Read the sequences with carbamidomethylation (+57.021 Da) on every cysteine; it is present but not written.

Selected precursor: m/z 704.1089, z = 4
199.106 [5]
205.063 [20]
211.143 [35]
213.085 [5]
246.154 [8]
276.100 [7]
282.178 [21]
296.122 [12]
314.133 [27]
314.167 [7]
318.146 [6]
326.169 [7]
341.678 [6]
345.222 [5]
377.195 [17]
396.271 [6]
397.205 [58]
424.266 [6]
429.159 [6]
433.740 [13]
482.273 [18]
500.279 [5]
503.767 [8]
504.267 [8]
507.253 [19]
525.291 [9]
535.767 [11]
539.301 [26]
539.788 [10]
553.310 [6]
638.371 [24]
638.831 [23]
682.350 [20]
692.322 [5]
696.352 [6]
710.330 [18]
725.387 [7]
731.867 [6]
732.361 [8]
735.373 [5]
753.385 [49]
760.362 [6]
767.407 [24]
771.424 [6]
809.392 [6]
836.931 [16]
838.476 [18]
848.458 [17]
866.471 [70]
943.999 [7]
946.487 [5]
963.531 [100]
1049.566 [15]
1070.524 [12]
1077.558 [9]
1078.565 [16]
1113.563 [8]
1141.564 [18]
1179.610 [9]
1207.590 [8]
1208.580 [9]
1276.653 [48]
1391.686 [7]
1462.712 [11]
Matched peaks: 246.15 y(2) | 345.22 y(3) | 539.30 y(5) | 638.37 y(6) | 767.41 y(7) | 963.53 y(9) | 482.27 y(9)^2 | 1078.57 y(10) | 539.79 y(10)^2 | 1179.61 y(11) | 1276.65 y(12) | 638.83 y(12)^2 | 1391.69 y(13) | 696.35 y(13)^2 | 1462.71 y(14) | 731.87 y(14)^2 | 836.93 y(16)^2 | 424.27 b(4) | 553.31 b(5) | 682.35 b(6) | 341.68 b(6)^2 | 753.39 b(7) | 377.20 b(7)^2 | 866.47 b(8) | 433.74 b(8)^2 | 507.25 b(9)^2 | 1070.52 b(10) | 535.77 b(10)^2 | 1141.56 b(11) | 735.37 b(7)-H2O | 848.46 b(8)-H2O | 1077.56 b(11)-CH4SO | 809.39 b(16)-NH3^2 | 396.27 a(4) | 725.39 a(7) | 838.48 a(8) | 1113.56 a(11) | 199.11 int PT | 205.06 int M(ox)G | 211.14 int PI | 213.09 int DP | 276.10 int M(ox)GA | 282.18 int API | 296.12 int DPT-H2O | 314.13 int DPT | 318.15 int LM(ox)G | 326.17 int PVE | 397.21 int GPIE | 429.16 int DPTD
Top hit: RGPIEEALM(ox)GAPIADPTDPVEVGHVAR (prob. 98%)
PTMs: oxidation on M9 | Elemental formula: C121H197N35O40S | Theoretical neutral mass: 2812.4178 Da | Mass error: -4.0 ppm | Intensity explained: 88% | Protein match: Putative NiFe hydrogenase large subunit (NITMOv2_1640, A0A088NAA0) | Position in protein: 478-504 | Observed mass: 2812.406 Da

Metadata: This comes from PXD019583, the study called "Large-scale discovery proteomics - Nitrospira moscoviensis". Origin (species): Nitrospira moscoviensis. The sample: run type: fraction series; strain: M-1; genome: NZ_CP011801.1; material: cells; medium: NOB mineral salts medium with nitrite; setting: membrane bioreactor, steady state; extract: soluble protein fraction, high pH reversed-phase fractionated; fraction: high pH fraction 5. For digestion, trypsin was used. What were the spectra measured on? Q Exactive.